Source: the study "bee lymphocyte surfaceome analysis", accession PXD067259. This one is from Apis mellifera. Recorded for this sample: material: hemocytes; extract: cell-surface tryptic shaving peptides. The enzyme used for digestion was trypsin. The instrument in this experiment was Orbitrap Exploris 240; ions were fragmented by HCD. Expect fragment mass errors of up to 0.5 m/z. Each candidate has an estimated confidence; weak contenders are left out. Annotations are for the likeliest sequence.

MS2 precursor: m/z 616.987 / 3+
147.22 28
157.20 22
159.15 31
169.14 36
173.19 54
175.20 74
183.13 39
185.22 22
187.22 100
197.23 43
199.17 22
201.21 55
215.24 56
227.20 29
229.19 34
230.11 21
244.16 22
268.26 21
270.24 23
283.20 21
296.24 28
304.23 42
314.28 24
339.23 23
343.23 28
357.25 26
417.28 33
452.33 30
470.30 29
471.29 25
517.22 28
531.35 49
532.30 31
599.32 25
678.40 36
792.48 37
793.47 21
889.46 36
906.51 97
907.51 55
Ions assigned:
175.20  y1+
304.23  y2+
417.28  y3+
531.35  y4+
678.40  y5+
792.48  y6+
906.51  y7+
215.24  b2+
314.28  b3+
157.20  y1-H2O+
197.23  b2-H2O+
296.24  b3-H2O+
470.30  b5-H2O+
187.22  a2+
793.47  y6+ isotope
907.51  y7+ isotope
Top candidate: ITVSSINDINNFNLER
P(correct): 99%
Runners-up: none close
Modified residues: none
Formula: C79H129N23O28
Theoretical neutral mass: 1847.9377 Da
Intensity explained: 51%
Bonds covered: 9 of 15
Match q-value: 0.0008
From protein: Insulin-like growth factor 2 mRNA-binding protein 1 isoform X1 (LOC410398, A0A7M7SRB1)
Residues: 300-315